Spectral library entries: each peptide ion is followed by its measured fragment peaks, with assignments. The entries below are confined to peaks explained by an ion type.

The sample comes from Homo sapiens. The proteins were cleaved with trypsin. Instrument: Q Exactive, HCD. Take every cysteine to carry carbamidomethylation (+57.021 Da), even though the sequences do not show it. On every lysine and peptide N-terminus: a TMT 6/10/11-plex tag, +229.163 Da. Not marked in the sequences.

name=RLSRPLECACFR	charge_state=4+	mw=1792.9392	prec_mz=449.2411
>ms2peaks
120.081 (57) imm. F
133.043 (36) imm. C(cam)
158.092 (22) y1-NH3
175.119 (70) y1
193.640 (19) b1²⁺
230.170 (100) intact tag
305.161 (19) y2-NH3
322.188 (27) y2
361.226 (15) b7³⁺
363.234 (68) b4-NH3²⁺
411.760 (27) b5-NH3²⁺
414.571 (27) b8³⁺
468.303 (59) b6-NH3²⁺
482.218 (55) y3
482.326 (18) b2-NH3
532.824 (47) b7-NH3²⁺
541.337 (15) b7²⁺
553.255 (52) y4
713.285 (30) y5
842.329 (11) y6
Estimated confidence: almost certain

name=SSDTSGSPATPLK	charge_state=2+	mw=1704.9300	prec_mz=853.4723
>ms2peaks
211.144 (2) int. PL
230.170 (59) intact tag
270.145 (3) int. PAT
289.207 (7) a1
317.202 (14) b1
376.239 (3) a2
376.275 (58) y1
404.233 (9) b2
489.360 (3) y2
519.261 (64) b3
586.412 (100) y3
620.309 (10) b4
679.345 (4) a5
687.460 (20) y4
689.326 (2) b5-H2O
707.340 (14) b5
758.499 (2) y5
764.362 (25) b6
823.399 (29) a7
833.384 (10) b7-H2O
844.467 (22) parent-H2O²⁺
851.394 (46) b7
855.551 (37) y6
930.429 (3) b8-H2O
942.586 (3) y7
991.491 (3) a9
1001.473 (3) b9-H2O
1019.481 (23) b9
1086.635 (15) y9
1092.535 (10) a10
1102.522 (11) b10-H2O
1120.529 (24) b10
1187.686 (11) y10
1330.671 (4) b12
Estimated confidence: almost certain

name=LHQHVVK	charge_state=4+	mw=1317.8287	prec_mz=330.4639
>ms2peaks
230.170 (57) intact tag
240.660 (5) b2²⁺
249.147 (2) b4³⁺
266.125 (3) int. HQ
304.689 (12) b3²⁺
315.259 (15) a1
343.254 (38) b1
359.246 (4) y1-NH3
373.219 (8) b4²⁺
376.275 (100) y1
452.317 (12) a2
475.344 (39) y2
480.313 (47) b2
574.413 (2) y3
580.377 (11) a3
608.371 (61) b3
Estimated confidence: almost certain